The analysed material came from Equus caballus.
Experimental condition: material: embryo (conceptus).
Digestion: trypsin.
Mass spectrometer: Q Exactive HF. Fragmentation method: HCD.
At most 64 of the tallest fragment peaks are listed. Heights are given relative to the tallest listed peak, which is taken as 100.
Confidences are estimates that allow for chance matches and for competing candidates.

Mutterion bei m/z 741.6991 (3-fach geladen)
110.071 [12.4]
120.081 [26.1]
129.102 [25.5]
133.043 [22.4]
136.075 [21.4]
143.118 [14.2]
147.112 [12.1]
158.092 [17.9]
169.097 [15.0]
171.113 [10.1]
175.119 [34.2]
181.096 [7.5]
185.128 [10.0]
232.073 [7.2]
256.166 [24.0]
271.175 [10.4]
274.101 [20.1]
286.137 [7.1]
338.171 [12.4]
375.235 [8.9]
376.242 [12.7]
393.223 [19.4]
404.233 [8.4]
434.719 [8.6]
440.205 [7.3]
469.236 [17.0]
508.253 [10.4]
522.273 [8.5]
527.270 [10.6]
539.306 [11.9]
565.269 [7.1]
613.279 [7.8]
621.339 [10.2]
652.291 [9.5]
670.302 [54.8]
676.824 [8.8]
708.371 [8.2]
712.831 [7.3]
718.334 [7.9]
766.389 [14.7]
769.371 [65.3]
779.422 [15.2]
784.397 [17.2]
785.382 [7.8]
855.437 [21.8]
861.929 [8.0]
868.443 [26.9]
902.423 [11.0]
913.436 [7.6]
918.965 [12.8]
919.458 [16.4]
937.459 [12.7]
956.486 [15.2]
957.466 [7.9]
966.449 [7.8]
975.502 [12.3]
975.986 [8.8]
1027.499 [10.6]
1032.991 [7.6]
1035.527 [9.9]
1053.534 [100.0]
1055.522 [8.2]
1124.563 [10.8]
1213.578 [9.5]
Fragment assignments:
y(1): 175.119
y(3): 393.223
y(4): 508.253
y(5): 621.339
y(6): 784.397
y(7): 855.437
y(8): 956.486
y(9): 1053.534
y(9)++: 527.270
y(10): 1124.563
b(4): 440.205
b(6): 670.302
b(7): 769.371
b(8): 868.443
y(1)-NH3: 158.092
y(6)-H2O: 766.389
y(9)-H2O: 1035.527
b(6)-H2O: 652.291
a(1): 129.102
internal PA: 169.097
internal C[Carbamidomethyl]A: 232.073
internal PADTEV: 613.279
imm(F): 120.081
imm(C(cam)): 133.043
imm(Y): 136.075
Proposed sequence: [Carbamidomethyl]-VPADTEVVC[Carbamidomethyl]AAPTAYIDFAR [leaning, 70%]
Neutral mass: 2222.075 Da